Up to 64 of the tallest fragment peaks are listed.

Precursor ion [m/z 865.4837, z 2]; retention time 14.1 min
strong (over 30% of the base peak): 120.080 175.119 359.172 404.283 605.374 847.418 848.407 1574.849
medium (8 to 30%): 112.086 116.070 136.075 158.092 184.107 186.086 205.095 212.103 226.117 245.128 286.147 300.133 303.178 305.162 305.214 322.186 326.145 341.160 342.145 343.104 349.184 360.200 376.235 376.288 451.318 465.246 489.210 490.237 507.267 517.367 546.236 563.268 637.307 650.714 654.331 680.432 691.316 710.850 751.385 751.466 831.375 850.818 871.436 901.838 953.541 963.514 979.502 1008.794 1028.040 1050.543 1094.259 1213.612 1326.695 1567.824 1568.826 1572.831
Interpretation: [TMTpro]-VIYAMAGDGLLFR
Assignment confidence: 99%
Competing matches: n/a
Mods: a TMTpro tag on the N-terminus | Theoretical neutral mass: 1728.9558 Da | Matched intensity: 38% | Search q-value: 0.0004 | Protein's organism: Homo sapiens | Stretches of unproven order: M5-A6, G7-D8, G9-L11
Assigned peaks: 112.086: R-17 immonium | 120.080: F immonium | 136.075: Y immonium | 158.092: y1-17 | 175.119: y1 | 305.162: y2-17 | 305.214: tag ion | 322.186: y2 | 376.288: a1 | 404.283: b1 | 517.367: b2 | 605.374: y5 | 680.432: b3 | 751.466: b4 | 953.541: b6 | 979.502: y9 | 1050.543: y10 | 1213.612: y11 | 1326.695: y12

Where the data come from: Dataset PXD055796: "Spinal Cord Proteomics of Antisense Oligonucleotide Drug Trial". Organism of origin: Homo sapiens. The peptides come from proteins digested with trypsin. How were the spectra acquired? On Orbitrap Astral, using HCD.